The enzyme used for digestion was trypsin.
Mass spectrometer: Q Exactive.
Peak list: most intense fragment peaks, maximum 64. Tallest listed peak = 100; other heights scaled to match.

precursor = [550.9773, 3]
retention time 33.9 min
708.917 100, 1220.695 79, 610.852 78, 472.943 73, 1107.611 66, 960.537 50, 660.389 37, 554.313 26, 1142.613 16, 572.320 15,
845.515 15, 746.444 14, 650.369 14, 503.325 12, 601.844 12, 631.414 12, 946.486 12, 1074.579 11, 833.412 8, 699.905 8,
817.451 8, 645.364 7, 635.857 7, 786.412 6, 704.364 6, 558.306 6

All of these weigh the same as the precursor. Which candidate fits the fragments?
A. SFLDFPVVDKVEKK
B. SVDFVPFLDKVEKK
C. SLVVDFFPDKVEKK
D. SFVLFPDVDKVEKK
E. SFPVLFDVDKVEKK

Candidate E. Tally of matched b and y ions: 5 for A, 3 for B, 3 for C, 6 for D and 11 for E.

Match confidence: 0.99
Peaks accounted for: 472.943 [y12^3] | 503.325 [y4] | 554.313 [y9^2] | 601.844 [y10-18^2] | 610.852 [y10^2] | 631.414 [y5] | 660.389 [y11^2] | 699.905 [y12-18^2] | 708.917 [y12^2] | 746.444 [y6] | 845.515 [y7] | 960.537 [y8] | 1107.611 [y9] | 1220.695 [y10]